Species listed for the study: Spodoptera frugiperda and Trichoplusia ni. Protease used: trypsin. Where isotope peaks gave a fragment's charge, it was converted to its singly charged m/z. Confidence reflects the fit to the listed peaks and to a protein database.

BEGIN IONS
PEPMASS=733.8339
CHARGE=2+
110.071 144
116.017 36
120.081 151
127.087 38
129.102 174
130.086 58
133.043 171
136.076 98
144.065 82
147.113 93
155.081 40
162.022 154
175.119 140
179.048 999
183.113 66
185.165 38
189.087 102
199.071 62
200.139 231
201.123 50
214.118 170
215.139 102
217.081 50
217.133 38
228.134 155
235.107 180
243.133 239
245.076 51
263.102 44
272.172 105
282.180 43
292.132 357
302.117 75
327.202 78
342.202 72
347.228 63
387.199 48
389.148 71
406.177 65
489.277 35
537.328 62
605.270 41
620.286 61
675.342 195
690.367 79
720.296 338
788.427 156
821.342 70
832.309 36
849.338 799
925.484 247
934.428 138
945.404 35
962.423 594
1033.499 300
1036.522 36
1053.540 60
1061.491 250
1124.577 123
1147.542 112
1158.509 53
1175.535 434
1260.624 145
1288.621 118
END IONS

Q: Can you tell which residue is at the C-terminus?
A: C (cysteine).

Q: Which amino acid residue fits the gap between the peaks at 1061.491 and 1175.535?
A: It works out to 114.044, which fits asparagine (N) (residue mass 114.043).

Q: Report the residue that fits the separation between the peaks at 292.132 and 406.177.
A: With a residue mass of 114.043, asparagine (N) matches the gap of 114.045.

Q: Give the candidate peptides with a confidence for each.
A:
  RTEMSDEIVNLC[Carbamidomethyl], 0.99

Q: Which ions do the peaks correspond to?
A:
m/z 133.043: C(cam) immonium
m/z 179.048: y1
m/z 200.139: int. NL-CO
m/z 214.118: int. VN
m/z 215.139: int. EI-CO
m/z 217.081: int. DE-CO
m/z 228.134: int. NL
m/z 243.133: int. EI
m/z 245.076: int. DE
m/z 292.132: y2
m/z 327.202: int. IVN
m/z 342.202: int. EIV
m/z 387.199: b3
m/z 389.148: y3-NH3
m/z 406.177: y3
m/z 605.270: b5
m/z 720.296: b6
m/z 821.342: a7
m/z 832.309: b7-NH3
m/z 849.338: b7
m/z 934.428: a8
m/z 945.404: b8-NH3
m/z 962.423: b8
m/z 1033.499: a9
m/z 1061.491: b9
m/z 1147.542: a10
m/z 1158.509: b10-NH3
m/z 1175.535: b10
m/z 1260.624: a11
m/z 1288.621: b11